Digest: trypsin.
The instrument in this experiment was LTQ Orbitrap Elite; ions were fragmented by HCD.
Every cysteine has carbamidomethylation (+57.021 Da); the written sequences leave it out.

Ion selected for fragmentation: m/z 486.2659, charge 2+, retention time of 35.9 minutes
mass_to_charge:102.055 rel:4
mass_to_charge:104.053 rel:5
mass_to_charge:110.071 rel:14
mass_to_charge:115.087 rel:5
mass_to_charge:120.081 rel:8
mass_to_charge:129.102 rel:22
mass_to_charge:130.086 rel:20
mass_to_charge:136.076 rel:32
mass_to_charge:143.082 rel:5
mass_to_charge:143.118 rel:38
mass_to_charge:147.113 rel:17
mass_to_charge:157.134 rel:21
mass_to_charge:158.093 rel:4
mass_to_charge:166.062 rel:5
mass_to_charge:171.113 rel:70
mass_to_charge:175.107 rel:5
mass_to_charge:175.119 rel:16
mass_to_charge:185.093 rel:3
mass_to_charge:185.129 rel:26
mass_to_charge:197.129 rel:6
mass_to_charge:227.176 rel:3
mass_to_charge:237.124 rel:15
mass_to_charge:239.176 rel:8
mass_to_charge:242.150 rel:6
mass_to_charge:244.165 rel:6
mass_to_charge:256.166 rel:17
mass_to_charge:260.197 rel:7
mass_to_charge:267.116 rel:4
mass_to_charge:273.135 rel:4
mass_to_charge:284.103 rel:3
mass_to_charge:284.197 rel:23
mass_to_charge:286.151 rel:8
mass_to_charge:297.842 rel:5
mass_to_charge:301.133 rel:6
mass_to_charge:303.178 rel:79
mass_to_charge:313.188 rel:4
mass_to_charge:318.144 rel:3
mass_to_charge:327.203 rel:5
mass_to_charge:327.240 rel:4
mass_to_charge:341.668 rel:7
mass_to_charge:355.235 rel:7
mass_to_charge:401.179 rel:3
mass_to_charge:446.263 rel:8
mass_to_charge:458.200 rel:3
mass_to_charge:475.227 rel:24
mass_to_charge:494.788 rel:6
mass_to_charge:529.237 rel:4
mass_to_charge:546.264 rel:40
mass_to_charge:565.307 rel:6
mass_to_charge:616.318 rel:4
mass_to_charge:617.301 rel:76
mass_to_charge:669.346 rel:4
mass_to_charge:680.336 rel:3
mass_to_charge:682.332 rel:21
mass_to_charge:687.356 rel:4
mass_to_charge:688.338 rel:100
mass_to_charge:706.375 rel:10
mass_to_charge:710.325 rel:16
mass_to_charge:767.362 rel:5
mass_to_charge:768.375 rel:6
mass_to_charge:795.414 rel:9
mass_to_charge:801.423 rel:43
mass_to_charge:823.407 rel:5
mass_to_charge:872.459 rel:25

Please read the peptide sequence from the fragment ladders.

The neutral mass calculated from the precursor m/z 486.2659 and charge 2+ is 970.517 Da.

Beginning at water plus a proton (19.018), read the y ions from the C-terminus:
y1 175.119: +156.101 = R
y2 303.178: +128.059 = Q
y4 475.227: +172.049 = possibly D + G
y5 546.264: +71.037 = A
y6 617.301: +71.037 = A
y7 688.338: +71.037 = A
y8 801.423: +113.085 = L/I
y9 872.459: +71.036 = A
Intact peptide (MH+) less the final y ion: 99.07 = V

Take a proton (1.007) as the start and read the b series from the N-terminus:
b2 171.113: +170.106 = possibly A + V, or G + L/I
b3 284.197: +113.084 = L/I
b4 355.235: +71.038 = A

Result: VALAAA[gap 172.049]QR, incomplete where a mass is shown. I and L are not distinguished.

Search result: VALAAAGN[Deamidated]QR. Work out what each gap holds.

Gap 172.049 -> GN[Deamidated] (172.048)
Total: 970.520 Da calculated, 970.517 Da from the precursor.

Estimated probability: 99%
Fragment assignments: 175.119 -> y1, 303.178 -> y2, 475.227 -> y4, 546.264 -> y5, 617.301 -> y6, 688.338 -> y7, 801.423 -> y8, 872.459 -> y9, 171.113 -> b2, 284.197 -> b3, 355.235 -> b4, 158.093 -> y1-NH3, 286.151 -> y2-NH3, 401.179 -> y3-NH3, 458.200 -> y4-NH3, 529.237 -> y5-NH3, 143.118 -> a2, 327.240 -> a4, 115.087 -> AA-CO internal, 143.082 -> AA internal, 157.134 -> AL-CO internal, 185.129 -> AL internal, 256.166 -> ALA internal, 327.203 -> ALAA internal